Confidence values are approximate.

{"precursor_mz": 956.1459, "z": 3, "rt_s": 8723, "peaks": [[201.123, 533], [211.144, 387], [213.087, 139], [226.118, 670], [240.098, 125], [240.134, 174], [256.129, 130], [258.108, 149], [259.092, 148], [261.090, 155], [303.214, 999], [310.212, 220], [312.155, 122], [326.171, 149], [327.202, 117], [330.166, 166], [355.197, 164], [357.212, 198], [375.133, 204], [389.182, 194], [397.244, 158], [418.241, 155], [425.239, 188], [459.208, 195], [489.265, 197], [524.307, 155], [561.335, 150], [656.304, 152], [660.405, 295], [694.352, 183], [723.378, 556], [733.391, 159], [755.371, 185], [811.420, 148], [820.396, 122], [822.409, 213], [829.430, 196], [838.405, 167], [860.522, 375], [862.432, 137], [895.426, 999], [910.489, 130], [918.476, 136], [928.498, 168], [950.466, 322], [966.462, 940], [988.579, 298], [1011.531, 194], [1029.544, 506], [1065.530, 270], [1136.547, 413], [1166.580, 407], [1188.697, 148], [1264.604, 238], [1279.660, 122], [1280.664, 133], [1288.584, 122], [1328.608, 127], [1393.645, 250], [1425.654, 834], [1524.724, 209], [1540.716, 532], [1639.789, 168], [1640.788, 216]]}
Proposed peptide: VDPLVSLMMVEKVPDSTYEMIGGLDK (90%)
Chemical formula: C126H208N28O41S3 | Calculated monoisotopic mass: 2865.4214 Da | Precursor mass error: -1.9 ppm | Matched intensity: 16% | Backbone bonds with an ion: 9 of 25 | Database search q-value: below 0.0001 | Observed mass: 2865.416 Da
Ion assignments:
  312.155 b3
  357.212 y3-H2O
  397.244 a4
  425.239 b4
  489.265 y5
  524.307 b5
  733.391 y7
  862.432 y8
  950.466 prec-NH3+++
  1328.608 y12
  1425.654 y13
  1524.724 y14

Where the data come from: Taxon: Dicentrarchus labrax. Sample details: material: liver; time: 85 days of feeding. Proteolytic enzyme: trypsin. The peptides were measured on Q Exactive.